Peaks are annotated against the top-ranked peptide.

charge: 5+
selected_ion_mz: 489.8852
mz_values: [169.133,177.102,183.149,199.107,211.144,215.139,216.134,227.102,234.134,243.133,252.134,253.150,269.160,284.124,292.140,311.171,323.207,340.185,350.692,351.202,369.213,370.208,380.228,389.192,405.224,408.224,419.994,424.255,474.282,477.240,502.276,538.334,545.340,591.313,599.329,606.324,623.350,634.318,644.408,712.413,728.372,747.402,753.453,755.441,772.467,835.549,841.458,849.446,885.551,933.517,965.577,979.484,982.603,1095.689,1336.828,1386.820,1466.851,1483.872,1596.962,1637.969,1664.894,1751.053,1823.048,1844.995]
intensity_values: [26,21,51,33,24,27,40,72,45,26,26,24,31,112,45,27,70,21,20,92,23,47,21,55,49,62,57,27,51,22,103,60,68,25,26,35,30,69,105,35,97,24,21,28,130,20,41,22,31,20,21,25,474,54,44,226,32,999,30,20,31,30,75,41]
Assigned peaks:
y_4	545.34
y_5	644.41
y_6	772.47
y_7	885.55
y_8	982.60
y_9	1095.69
y_12	1386.82
y_13	1483.87
y_14	1596.96
y_16	1823.05
b_2	216.13
b_4	370.21
b_5++	234.13
b_7	623.35
b_9	849.45
y_6-NH3	755.44
y_8-NH3	965.58
y_13-NH3	1466.85
b_2-NH3	199.11
b_7-NH3	606.32
internal LP-CO	183.15
internal LP	211.14
internal EL-CO	215.14
internal PE	227.10
internal EL	243.13
internal PGP	252.13
internal GPE	284.12
internal PGH	292.14
internal GPVG	311.17
internal PEL	340.19
internal PGPV	351.20
internal KPGP	380.23
internal PPGH	389.19
internal PGHI	405.22
internal PGPVG	408.22
internal PPGHI	502.28
internal PELPPG	591.31
internal PPGHIP	599.33
Ranking:
1. SKPGPVGPELPPGHIPIQVIRKE [secure, 99%]
Mods: none; Elemental formula: C112H185N31O30; Intensity explained: 78%; Cleavages seen: 13 of 22; Measured neutral mass: 2444.390 Da; Order taken from the database: S1-K2, P3-G4, V6-G7, P8-E9, P12-H14, I20-E23

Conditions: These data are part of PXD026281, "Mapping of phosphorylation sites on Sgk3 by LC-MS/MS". Sample from Homo sapiens. The study maps phosphorylation sites on recombinant human Sgk3 kinase purified from two expression hosts, insect Sf9 cells and human HEK 293T cells, to check stimulation loop, turn motif and hydrophobic motif phosphorylation. Each purified protein was digested with GluC and analysed by LC-MS/MS. Sample conditions: strain: HEK 293T cells (expression host); material: purified recombinant Sgk3 protein; extract: GluC digest. Protein digestion was performed with Glu-C. The spectra were recorded on Q Exactive. Charge deconvolution was applied to those fragments whose charge was readable.